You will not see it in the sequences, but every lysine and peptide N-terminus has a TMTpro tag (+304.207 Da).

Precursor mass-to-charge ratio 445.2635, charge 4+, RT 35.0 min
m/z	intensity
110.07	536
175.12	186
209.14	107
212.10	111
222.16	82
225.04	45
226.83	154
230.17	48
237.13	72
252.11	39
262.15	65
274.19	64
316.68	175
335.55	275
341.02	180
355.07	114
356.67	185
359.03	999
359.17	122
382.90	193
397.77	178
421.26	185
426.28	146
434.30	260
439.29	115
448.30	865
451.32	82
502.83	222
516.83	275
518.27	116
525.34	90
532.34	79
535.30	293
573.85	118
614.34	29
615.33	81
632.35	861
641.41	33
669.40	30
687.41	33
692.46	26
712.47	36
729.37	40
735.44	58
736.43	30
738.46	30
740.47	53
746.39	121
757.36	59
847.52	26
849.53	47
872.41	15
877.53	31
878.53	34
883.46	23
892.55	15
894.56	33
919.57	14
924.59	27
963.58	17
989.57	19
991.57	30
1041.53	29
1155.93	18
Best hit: KGTHNPNFVR (99%)
Modifications: only the fixed ones
Molecular formula: C67[13C]14H130N20[15N]4O20
Theoretical neutral mass: 1777.0244 Da
Explained intensity: 54%
Cleavages seen: 9 of 9
Precursor neutral mass: 1777.025 Da
Stretches of unproven order: none
Ion assignments: 110.07 is imm(H), 175.12 is y1, 212.10 is internal NP, 252.11 is internal HN, 274.19 is y2, 316.68 is y5++, 359.17 is internal PNF, 382.90 is b5+++, 397.77 is b2++, 421.26 is y3, 439.29 is b3-H2O++, 448.30 is b3++, 516.83 is b4++, 518.27 is y4-NH3, 535.30 is y4, 573.85 is b5++, 615.33 is y5-NH3, 632.35 is y5, 729.37 is y6-NH3, 746.39 is y6, 883.46 is y7, 1041.53 is y9

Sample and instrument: Digestion was done with trypsin. The mass spectrometer was Orbitrap Fusion Lumos.